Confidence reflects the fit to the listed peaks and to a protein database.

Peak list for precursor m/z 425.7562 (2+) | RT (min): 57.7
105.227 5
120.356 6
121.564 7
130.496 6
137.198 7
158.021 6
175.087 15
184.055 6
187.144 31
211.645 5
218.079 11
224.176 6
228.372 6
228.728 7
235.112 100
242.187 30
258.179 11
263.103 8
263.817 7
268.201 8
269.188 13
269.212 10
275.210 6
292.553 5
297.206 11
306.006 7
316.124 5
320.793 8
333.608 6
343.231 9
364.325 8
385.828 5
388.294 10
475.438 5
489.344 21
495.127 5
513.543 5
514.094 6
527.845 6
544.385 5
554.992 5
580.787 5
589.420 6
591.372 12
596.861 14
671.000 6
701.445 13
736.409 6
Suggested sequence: DFVTLKK
ID confidence: likely
Other candidates: DFVTIKK, long shot
Mass alone cannot separate the I and L versions.
Neutral mass: 849.498 Da
Matched peaks, assuming the first:
  235.112 a2
  258.179 y2-17
  263.103 b2
  275.210 y2
  388.294 y3
  489.344 y4

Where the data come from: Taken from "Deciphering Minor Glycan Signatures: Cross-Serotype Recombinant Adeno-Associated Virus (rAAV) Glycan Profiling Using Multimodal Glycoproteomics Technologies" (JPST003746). The study profiles minor glycan signatures in recombinant adeno-associated virus preparations across serotypes using lectin microarrays and LC-MS/MS glycoproteomics. Runs compare Urtica dioica lectin (UDA) single-step protein-level enrichment with UDA protein/glycopeptide dual enrichment around Asp-N digestion, on vectors of different serotypes including empty capsids. rAAV preparations enriched with Urtica dioica lectin at protein level, optionally Asp-N digested and glycopeptides re-enriched with UDA; LC-MS/MS on timsTOF fleX for glycopeptide identification. Sample details: organism: adeno-associated virus (recombinant vector); material: purified recombinant AAV vector preparation. Protein digestion was performed with Asp-N. Source instrument: timsTOF fleX MALDI-2.